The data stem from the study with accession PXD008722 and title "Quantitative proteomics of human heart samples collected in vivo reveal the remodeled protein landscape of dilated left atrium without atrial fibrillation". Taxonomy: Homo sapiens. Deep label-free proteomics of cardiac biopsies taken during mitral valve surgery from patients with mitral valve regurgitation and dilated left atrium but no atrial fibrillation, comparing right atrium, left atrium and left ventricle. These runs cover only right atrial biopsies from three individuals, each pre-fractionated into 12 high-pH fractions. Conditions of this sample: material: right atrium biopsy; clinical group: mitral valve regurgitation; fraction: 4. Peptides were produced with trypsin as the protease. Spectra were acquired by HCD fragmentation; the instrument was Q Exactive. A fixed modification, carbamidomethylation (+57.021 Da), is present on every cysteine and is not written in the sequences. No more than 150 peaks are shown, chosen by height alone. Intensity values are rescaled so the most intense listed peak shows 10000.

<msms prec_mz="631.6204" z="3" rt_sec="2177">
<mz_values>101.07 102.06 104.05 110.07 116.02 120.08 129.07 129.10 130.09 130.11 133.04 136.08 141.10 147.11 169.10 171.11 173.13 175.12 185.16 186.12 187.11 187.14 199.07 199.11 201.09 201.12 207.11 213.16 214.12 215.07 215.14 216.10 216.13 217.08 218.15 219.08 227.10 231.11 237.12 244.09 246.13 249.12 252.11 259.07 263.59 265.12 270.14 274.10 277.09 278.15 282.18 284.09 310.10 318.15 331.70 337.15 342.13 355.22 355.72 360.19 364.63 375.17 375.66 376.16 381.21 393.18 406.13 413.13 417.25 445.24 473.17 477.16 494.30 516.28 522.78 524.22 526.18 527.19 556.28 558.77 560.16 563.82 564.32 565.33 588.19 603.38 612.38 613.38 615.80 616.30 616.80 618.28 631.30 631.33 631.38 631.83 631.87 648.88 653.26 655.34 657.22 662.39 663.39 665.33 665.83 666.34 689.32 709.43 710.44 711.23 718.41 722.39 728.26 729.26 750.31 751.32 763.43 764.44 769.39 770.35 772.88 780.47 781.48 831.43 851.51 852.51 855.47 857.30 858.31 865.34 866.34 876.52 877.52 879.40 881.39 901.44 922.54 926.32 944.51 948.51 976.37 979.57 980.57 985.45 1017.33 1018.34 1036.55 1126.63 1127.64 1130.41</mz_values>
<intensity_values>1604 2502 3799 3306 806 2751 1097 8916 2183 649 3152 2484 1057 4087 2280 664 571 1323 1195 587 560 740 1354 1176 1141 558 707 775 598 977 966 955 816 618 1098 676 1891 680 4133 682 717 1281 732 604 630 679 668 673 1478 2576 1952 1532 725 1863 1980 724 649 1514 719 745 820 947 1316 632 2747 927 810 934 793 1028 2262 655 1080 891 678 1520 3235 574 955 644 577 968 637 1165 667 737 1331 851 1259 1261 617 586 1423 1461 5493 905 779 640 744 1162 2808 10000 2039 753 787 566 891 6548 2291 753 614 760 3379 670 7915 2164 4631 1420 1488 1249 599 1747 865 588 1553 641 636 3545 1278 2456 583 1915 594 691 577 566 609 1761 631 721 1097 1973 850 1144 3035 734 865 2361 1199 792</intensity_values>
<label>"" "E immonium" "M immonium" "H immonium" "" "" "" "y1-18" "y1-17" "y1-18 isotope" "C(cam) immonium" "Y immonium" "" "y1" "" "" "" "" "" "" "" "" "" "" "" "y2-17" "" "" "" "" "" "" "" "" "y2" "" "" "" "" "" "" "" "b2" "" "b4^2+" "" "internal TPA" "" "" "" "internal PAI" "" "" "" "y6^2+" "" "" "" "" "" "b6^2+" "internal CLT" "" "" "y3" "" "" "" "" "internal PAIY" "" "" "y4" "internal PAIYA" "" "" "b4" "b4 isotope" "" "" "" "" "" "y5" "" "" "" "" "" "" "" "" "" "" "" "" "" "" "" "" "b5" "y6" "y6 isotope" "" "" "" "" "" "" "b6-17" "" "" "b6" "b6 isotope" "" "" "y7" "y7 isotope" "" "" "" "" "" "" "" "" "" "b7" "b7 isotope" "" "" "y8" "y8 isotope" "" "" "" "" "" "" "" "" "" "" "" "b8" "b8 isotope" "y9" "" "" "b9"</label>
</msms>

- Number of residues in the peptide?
  A total of 16 residues.

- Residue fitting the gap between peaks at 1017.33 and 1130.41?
  For a gap of 113.08, the match is leucine or isoleucine (L/I), with residue mass 113.08.

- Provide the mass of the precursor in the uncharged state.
  First m/z − 1.00728, then × 3: 1891.839 Da.

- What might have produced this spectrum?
  HNNCMAECLTPAIYAK
How sure: 99%

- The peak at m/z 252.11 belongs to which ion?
  m/z 252.11 = b2; the first 2 residues (HN), charge 1+.

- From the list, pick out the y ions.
  y1, y2, y3, y4, y5, y6, y7, y8 and y9.

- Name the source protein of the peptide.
  Creatine kinase S-type, mitochondrial (CKMT2, P17540), residues 60 to 75.